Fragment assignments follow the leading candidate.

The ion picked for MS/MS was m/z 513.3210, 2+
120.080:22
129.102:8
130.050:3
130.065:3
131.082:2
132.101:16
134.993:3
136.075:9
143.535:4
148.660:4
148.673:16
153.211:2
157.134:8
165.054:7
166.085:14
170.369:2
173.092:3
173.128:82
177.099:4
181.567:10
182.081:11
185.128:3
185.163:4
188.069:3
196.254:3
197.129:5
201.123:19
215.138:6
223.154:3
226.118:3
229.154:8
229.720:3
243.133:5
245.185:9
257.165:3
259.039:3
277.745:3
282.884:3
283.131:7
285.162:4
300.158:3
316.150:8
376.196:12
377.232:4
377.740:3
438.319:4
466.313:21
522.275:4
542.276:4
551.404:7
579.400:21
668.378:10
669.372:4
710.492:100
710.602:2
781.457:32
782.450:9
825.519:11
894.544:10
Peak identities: y1 +L (132.10) | y2 +I (245.19) | y6 (710.49) | y7 +D (825.52) | b2 +SI (201.12) | b3 +D (316.15) | b6 +PRV (668.38) | b7 +I (781.46) | b8 +I (894.54) | a2 (173.13) | int. PRVI (466.31) | int. PRVII (579.40)
Candidates:
1. SIDPRVIIL (95%)
Precursor error: -0.6 ppm; Matched intensity: 57%; Taxon: Homo sapiens; Precursor neutral mass: 1024.627 Da

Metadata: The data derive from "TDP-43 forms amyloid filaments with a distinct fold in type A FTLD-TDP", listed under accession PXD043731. Source organism: Homo sapiens. Proteins were subjected to digestion with chymotrypsin. Instrument used: Orbitrap Eclipse. Fragmentation used: HCD.